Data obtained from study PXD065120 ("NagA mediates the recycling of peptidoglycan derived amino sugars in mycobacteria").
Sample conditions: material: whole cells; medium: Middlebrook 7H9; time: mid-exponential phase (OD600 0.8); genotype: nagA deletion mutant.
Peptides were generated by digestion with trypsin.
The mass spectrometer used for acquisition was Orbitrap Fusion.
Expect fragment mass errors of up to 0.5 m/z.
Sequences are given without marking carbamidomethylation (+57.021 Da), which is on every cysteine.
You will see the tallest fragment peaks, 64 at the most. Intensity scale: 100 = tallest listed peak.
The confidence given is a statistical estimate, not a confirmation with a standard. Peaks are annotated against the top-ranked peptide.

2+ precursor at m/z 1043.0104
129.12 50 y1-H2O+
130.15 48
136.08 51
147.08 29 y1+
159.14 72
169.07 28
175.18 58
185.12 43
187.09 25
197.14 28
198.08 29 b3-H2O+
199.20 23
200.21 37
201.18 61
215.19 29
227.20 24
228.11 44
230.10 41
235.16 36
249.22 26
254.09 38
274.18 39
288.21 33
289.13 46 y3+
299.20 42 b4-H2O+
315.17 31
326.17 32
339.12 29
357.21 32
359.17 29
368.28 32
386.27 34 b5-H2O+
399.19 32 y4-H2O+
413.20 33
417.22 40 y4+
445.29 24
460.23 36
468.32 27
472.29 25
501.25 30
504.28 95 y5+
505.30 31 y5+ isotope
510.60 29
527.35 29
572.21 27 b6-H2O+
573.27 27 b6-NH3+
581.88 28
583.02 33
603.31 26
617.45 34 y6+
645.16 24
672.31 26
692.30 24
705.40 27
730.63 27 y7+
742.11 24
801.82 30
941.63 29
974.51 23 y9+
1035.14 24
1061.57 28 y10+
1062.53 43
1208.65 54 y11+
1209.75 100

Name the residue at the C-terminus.
K, that is, lysine.

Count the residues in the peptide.
The peptide has 20 residues.

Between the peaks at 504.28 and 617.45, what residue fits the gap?
Here the gap is 113.17, a match for leucine or isoleucine (L/I) with its residue mass of 113.08.

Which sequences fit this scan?
ASGTSWTSVFSDELISQAAK
Estimated confidence: 99%

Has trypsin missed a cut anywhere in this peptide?
Zero missed sites.

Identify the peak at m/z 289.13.
m/z 289.13 corresponds to y3+, i.e. the last 3 residues (AAK), charge 1+.